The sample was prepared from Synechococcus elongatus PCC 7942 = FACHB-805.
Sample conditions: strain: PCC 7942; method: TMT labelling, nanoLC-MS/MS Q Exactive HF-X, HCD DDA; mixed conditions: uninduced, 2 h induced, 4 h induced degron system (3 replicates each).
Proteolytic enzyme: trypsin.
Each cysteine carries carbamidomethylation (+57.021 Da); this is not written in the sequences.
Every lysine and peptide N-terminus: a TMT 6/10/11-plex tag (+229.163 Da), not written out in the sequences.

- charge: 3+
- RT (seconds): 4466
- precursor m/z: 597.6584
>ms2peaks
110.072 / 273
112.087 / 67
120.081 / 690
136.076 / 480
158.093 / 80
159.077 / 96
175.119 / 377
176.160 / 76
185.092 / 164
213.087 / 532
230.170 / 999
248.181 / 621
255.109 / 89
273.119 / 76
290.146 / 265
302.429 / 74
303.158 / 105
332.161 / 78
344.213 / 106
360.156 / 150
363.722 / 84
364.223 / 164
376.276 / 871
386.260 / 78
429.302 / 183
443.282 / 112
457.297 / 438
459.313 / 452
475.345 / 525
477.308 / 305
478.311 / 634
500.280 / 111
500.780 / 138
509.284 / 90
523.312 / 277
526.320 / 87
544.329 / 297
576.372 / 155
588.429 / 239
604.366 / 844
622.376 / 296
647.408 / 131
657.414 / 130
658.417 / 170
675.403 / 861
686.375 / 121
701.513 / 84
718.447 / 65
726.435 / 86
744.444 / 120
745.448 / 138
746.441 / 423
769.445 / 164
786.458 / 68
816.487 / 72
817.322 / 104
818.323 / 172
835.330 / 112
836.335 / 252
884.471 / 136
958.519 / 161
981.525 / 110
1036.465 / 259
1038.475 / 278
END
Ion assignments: 376.276 -> y1; 523.312 -> y2; 686.375 -> y3; 344.213 -> b2; 457.297 -> b3; 604.366 -> b4; 675.403 -> b5; 746.441 -> b6; 958.519 -> b8; 459.313 -> y2-64; 622.376 -> y3-64; 769.445 -> y4-64; 884.471 -> y5-64; 981.525 -> y6-64; 429.302 -> a3; 576.372 -> a4; 647.408 -> a5; 718.447 -> a6; 360.156 -> internal PDF; 120.081 -> imm(F); 136.076 -> imm(Y); 230.170 -> whole tag
Peptide call: GGLFAAPDFYM[+15.9949]K
Estimated probability: 0.99
Runners-up: -
Mods: oxidation on M11 | Chemical formula: C79[13C]8H129N15[15N]2O21S | Calculated monoisotopic mass: 1789.9479 Da | Error: +3.1 ppm | Backbone bonds with an ion: 9 of 11 | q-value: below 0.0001 | Protein: D-fructose 1,6-bisphosphatase class 2/sedoheptulose 1,7-bisphosphatase (Synpcc7942_0505, Q31QY2) | Protein positions: 122-133 | Neutral mass: 1789.953 Da | Stretches of unproven order: G1-G2, P7-D8
Another precursor seems to contribute: AAATISANSALIVK, 3+, precursor 596.71. Ions: 443.282 -> b3; 475.345 -> y2; 544.329 -> b4; 588.429 -> y3; 657.414 -> b5; 701.513 -> y4; 744.444 -> b6